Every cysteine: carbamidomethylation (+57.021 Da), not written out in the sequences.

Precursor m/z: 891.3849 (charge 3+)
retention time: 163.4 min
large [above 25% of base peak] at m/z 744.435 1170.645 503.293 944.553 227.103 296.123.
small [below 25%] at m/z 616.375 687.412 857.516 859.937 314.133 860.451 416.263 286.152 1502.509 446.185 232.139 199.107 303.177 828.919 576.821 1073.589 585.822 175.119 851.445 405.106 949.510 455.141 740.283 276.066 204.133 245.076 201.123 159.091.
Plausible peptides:
- VWCFM(+15.99)GDGECDEPESLGAISLAGR [very high, 99%]
Elemental formula: C112H170N30O40S3 | Calculated monoisotopic mass: 2671.1353 Da | Precursor mass error: -0.9 ppm | Share of listed intensity explained: 90% | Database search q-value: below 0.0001 | Protein match: Pyruvate dehydrogenase E1 component (aceE, Q59637) | Location: 219-242 | Organism: Pseudomonas aeruginosa | Measured neutral mass: 2671.133 Da
Fragment ions: 175.119 is y1; 232.139 is y2; 303.177 is y3; 416.263 is y4; 503.293 is y5; 616.375 is y6; 687.412 is y7; 744.435 is y8; 857.516 is y9; 944.553 is y10; 1073.589 is y11; 1170.645 is y12; 585.822 is y12^2; 286.152 is b2; 446.185 is b3; 740.283 is b5; 1502.509 is b12; 576.821 is y12-H2O^2; 199.107 is EP-CO internal; 201.123 is SL internal; 227.103 is EP internal; 245.076 is DE internal; 276.066 is CD internal; 296.123 is PES-H2O internal; 314.133 is PES internal; 405.106 is ECD internal; 455.141 is CFM(+15.99) internal; 159.091 is W immonium

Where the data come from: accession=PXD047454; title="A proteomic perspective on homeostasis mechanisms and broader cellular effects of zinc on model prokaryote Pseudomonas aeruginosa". Sample: Pseudomonas aeruginosa PAO1. The sample: material: cells; medium: M9 minimal medium; time: 16 h (mid-log phase). The digesting enzyme was trypsin. Acquisition was done on Q Exactive.